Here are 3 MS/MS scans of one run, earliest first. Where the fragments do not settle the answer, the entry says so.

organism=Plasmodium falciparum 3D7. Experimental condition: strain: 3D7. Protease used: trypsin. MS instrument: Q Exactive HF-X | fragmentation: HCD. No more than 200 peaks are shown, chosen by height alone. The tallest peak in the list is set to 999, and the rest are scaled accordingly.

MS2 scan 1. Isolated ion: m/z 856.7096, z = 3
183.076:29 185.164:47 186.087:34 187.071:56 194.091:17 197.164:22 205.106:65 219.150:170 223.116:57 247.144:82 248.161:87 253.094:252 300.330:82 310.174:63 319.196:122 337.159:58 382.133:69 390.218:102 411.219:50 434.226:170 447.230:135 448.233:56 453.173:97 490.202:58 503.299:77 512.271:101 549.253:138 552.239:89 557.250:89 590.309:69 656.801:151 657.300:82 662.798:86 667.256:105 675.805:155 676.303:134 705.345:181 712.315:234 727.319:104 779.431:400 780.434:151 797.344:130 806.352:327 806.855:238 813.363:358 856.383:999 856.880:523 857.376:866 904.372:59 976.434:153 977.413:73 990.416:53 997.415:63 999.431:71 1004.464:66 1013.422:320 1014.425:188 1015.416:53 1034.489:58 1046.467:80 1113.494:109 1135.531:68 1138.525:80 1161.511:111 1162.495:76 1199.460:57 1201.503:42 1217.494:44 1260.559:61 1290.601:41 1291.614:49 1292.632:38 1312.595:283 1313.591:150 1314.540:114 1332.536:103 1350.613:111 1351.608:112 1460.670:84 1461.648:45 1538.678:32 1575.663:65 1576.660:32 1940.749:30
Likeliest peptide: VFKQYANDNGVDGEW[Dioxidation]TYDDATK
Estimated confidence: 30%
Matched peaks:
| m/z | ion |
|---|---|
| 248.161 | y2 |
| 319.196 | y3 |
| 434.226 | y4 |
| 549.253 | y5 |
| 712.315 | y6 |
| 813.363 | y7 |
| 1217.494 | y10 |
| 1332.536 | y11 |
| 1161.511 | y20^2 |
| 247.144 | b2 |
| 503.299 | b4 |
| 1013.422 | y8-18 |
| 219.150 | a2 |
| 1014.425 | y8-18+i |

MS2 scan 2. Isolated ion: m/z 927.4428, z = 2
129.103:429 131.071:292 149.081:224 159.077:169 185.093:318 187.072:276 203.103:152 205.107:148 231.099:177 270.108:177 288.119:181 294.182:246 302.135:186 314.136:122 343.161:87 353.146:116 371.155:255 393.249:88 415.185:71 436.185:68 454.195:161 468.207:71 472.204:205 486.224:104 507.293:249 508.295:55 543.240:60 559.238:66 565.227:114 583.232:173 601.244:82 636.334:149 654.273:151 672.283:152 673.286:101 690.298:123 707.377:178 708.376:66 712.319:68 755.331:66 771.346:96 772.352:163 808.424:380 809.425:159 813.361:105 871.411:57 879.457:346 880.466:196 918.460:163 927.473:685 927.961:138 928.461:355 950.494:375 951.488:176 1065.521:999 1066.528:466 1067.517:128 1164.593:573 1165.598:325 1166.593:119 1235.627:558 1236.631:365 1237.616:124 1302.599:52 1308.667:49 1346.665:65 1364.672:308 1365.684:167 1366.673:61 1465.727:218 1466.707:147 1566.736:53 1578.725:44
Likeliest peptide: GETTTEAVDAATAENVFK
Estimated confidence: 75%
Matched peaks:
| m/z | ion |
|---|---|
| 294.182 | y2 |
| 393.249 | y3 |
| 507.293 | y4 |
| 636.334 | y5 |
| 707.377 | y6 |
| 808.424 | y7 |
| 879.457 | y8 |
| 950.494 | y9 |
| 1065.521 | y10 |
| 1164.593 | y11 |
| 1235.627 | y12 |
| 1364.672 | y13 |
| 1465.727 | y14 |
| 187.072 | b2 |
| 288.119 | b3 |
| 690.298 | b7 |
| 129.103 | y1-18 |
| 1346.665 | y13-18 |
| 270.108 | b3-18 |
| 371.155 | b4-18 |
| 472.204 | b5-18 |
| 601.244 | b6-18 |
| 672.283 | b7-18 |
| 771.346 | b8-18 |
| 159.077 | a2 |
| 185.093 | internal TT-18 |
| 203.103 | internal TT |
| 231.099 | internal ET |
| 302.135 | internal TEA |
| 343.161 | internal ENV |
| 415.185 | internal EAVD |
| 508.295 | y4+i |
| 673.286 | b7-18+i |
| 708.376 | y6+i |
| 809.425 | y7+i |
| 880.466 | y8+i |
| 1066.528 | y10+i |
| 1165.598 | y11+i |
| 1166.593 | y11+2i |
| 1236.631 | y12+i |
| 1365.684 | y13+i |

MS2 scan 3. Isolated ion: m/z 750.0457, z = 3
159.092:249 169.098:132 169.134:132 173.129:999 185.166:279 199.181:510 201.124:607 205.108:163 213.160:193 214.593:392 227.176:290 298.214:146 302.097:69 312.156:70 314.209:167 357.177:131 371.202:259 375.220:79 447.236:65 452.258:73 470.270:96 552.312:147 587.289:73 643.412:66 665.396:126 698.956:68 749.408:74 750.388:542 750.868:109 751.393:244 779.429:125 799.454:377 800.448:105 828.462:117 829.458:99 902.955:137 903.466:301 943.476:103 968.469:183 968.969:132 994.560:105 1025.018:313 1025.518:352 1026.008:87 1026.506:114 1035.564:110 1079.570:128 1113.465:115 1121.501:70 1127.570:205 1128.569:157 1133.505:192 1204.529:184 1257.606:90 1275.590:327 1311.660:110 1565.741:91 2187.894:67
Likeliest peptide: IDQIYKTEEPSDYLYLTR selected as M+1
Estimated confidence: 90%
Matched peaks:
| m/z | ion |
|---|---|
| 552.312 | y4 |
| 665.396 | y5 |
| 828.462 | y6 |
| 943.476 | y7 |
| 1127.570 | y9 |
| 357.177 | b3 |
| 452.258 | b4-18 |
| 201.124 | a2 |
| 829.458 | y6+i |
| 1128.569 | y9+i |